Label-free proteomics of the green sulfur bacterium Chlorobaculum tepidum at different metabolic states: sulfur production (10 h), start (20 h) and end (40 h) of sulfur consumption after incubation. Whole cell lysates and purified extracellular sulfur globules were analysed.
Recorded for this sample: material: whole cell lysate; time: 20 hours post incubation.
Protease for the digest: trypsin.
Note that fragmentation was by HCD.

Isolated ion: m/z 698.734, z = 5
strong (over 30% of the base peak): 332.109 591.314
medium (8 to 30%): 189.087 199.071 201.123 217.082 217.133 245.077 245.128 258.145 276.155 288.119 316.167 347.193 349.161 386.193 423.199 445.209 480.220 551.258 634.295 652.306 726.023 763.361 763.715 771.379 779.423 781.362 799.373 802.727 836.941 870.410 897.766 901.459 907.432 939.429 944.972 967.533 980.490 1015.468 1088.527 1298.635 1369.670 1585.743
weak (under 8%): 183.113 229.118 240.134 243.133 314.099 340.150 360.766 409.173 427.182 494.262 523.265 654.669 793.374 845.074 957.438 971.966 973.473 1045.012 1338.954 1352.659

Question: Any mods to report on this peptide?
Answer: No reportable modification.

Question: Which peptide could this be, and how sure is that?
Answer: DGIHGATFASEDLSEASEDKRPSVQVGDPFAEK (prob. 0.99)

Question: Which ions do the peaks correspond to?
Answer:
276.155: y2
347.193: y3
494.262: y4
591.314: y5
763.361: y7
779.423: y14++
836.941: y15++
901.459: y16++
944.972: y17++
980.490: y18++
1045.012: y19++
1088.527: y20++
726.023: y20+++
763.715: y21+++
845.074: y23+++
897.766: y25+++
423.199: b4
480.220: b5
551.258: b6
652.306: b7
799.373: b8
870.410: b9
957.438: b10
634.295: b7-H2O
781.362: b8-H2O
939.429: b10-H2O
258.145: a3
523.265: a6
771.379: a8
183.113: internal LS-H2O
189.087: internal SE-CO
199.071: internal SE-H2O
201.123: internal LS
217.082: internal SE
217.133: internal PF-CO
229.118: internal DL
245.077: internal ED
245.128: internal PF
288.119: internal ASE
314.099: internal SED-H2O
316.167: internal PFA
332.109: internal SED
445.209: internal PFAE

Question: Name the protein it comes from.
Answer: Phosphoribosylformylglycinamidine synthase subunit PurL (purL, Q8KD17), residues 216 to 248.

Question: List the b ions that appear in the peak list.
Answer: b4, b5, b6, b7, b8, b9 and b10.